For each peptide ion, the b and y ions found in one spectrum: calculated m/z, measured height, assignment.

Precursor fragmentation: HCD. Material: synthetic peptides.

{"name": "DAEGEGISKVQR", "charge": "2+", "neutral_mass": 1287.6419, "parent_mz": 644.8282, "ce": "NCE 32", "peak_list": [[175.12,18,"y1+"],[187.07,54,"b2+"],[303.18,17,"y2+"],[316.11,20,"b3+"],[373.14,16,"b4+"],[394.24,16,"y7++"],[402.25,19,"y3+"],[458.76,10,"y8++"],[487.27,55,"y9++"],[502.18,6,"b5+"],[530.34,18,"y4+"],[551.80,42,"y10++"],[559.20,14,"b6+"],[587.31,27,"y11++"],[617.37,82,"y5+"],[672.28,4,"b7+"],[730.46,22,"y6+"],[787.48,100,"y7+"],[916.52,19,"y8+"],[973.54,70,"y9+"],[986.48,7,"b10+"],[1102.59,13,"y10+"]]}

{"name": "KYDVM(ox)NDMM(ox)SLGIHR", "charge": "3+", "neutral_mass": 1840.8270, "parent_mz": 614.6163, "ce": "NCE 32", "peak_list": [[156.59,3,"y2++"],[175.12,30,"y1+"],[241.65,6,"y4++"],[292.17,5,"b2+"],[298.19,5,"y5++"],[312.18,19,"y2+"],[327.15,4,"b5++"],[341.70,4,"y6++"],[384.17,2,"b6++"],[407.19,8,"b3+"],[415.22,10,"y7++"],[425.26,10,"y3+"],[441.69,26,"b7++"],[480.74,3,"y8++"],[482.28,100,"y4+"],[506.26,13,"b4+"],[507.21,2,"b8++"],[538.25,2,"y9++"],[580.72,4,"b9++"],[595.37,30,"y5+"],[624.24,2,"b10++"],[653.30,11,"b5+"],[668.79,4,"y11++"],[682.40,69,"y6+"],[718.33,4,"y12++"],[767.34,6,"b6+"],[775.84,2,"y13++"],[829.43,23,"y7+"],[857.37,4,"y14++"],[882.37,35,"b7+"],[960.48,4,"y8+"],[1013.41,20,"b8+"],[1160.44,3,"b9+"],[1189.55,2,"y10+"],[1247.47,3,"b10+"]]}

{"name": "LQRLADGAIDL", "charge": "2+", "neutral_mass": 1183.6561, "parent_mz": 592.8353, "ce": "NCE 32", "peak_list": [[132.10,21,"y1+"],[242.15,3,"b2+"],[247.13,45,"y2+"],[360.21,3,"y3+"],[377.71,4,"b7++"],[398.25,5,"b3+"],[413.23,7,"b8++"],[511.34,5,"b4+"],[582.37,6,"b5+"],[697.40,27,"b6+"],[754.42,15,"b7+"],[825.46,100,"b8+"],[938.54,40,"b9+"],[943.52,3,"y9+"],[1053.57,23,"b10+"]]}

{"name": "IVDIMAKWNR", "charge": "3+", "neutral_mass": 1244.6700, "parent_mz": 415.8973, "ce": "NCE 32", "peak_list": [[175.12,39,"y1+"],[213.16,10,"b2+"],[289.16,10,"y2+"],[302.17,9,"y4++"],[328.19,20,"b3+"],[337.69,13,"y5++"],[386.23,1,"b7++"],[403.21,43,"y6++"],[459.75,27,"y7++"],[475.24,53,"y3+"],[517.27,23,"y8++"],[566.80,17,"y9++"],[603.34,50,"y4+"],[674.37,100,"y5+"],[805.41,81,"y6+"],[918.50,11,"y7+"],[1033.52,8,"y8+"]]}